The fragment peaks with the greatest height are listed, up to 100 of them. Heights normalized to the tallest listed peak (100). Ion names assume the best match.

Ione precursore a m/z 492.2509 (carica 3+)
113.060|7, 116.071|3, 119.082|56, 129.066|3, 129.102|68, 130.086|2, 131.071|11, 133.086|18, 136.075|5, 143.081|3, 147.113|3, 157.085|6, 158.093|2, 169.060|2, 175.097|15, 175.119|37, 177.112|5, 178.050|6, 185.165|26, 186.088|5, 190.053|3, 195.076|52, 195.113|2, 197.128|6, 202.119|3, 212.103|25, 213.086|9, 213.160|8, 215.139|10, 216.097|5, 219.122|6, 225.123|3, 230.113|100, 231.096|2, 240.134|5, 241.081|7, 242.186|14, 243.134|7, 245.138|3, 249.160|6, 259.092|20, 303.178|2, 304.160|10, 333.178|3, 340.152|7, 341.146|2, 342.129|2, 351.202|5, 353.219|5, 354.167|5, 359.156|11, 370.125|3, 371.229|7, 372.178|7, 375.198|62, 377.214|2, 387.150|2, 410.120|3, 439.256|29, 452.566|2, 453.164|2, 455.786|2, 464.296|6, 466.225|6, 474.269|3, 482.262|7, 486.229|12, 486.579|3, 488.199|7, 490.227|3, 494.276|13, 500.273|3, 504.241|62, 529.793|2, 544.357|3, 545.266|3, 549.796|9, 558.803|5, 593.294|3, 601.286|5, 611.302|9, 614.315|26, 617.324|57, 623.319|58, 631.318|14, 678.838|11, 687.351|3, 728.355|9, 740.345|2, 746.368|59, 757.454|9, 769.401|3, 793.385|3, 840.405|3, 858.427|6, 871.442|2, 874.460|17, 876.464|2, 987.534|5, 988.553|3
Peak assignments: 175.119 = y1 | 304.160 = y2 | 375.198 = y3 | 504.241 = y4 | 617.324 = y5 | 746.368 = y6 | 874.460 = y7 | 494.276 = y8++ | 558.803 = y9++ | 623.319 = y10++ | 687.351 = y11++ | 230.113 = b2 | 359.156 = b3 | 488.199 = b4 | 601.286 = b5 | 858.427 = b7 | 158.093 = y1-NH3 | 486.229 = y4-H2O | 728.355 = y6-H2O | 549.796 = y9-H2O++ | 614.315 = y10-H2O++ | 678.838 = y11-NH3++ | 212.103 = b2-H2O | 213.086 = b2-NH3 | 341.146 = b3-H2O | 342.129 = b3-NH3 | 840.405 = b7-H2O | 202.119 = a2 | 486.579 = prec-NH3+++ | 215.139 = int. EL-CO | 225.123 = int. EL-H2O | 231.096 = int. EE-CO | 241.081 = int. EE-H2O | 242.186 = int. LK | 243.134 = int. EL | 259.092 = int. EE | 353.219 = int. ELK-H2O | 354.167 = int. EEL-H2O | 371.229 = int. ELK | 372.178 = int. EEL | 387.150 = int. QEE | 500.273 = int. EELK
Top candidate: TQEELKELQ(deam)AER
How sure: 99%
Modifications: deamidation on Q9
Formula: C61H103N17O25
Explained intensity: 60%
Bonds covered: 11 of 11
Protein: Cingulin (CGN, Q9P2M7)
Position in protein: 637-648
Neutral mass: 1473.731 Da
Order not fixed by the main ion series: none

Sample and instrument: The analysed material came from Homo sapiens. Digestion enzyme: trypsin. The data were collected using HCD fragmentation.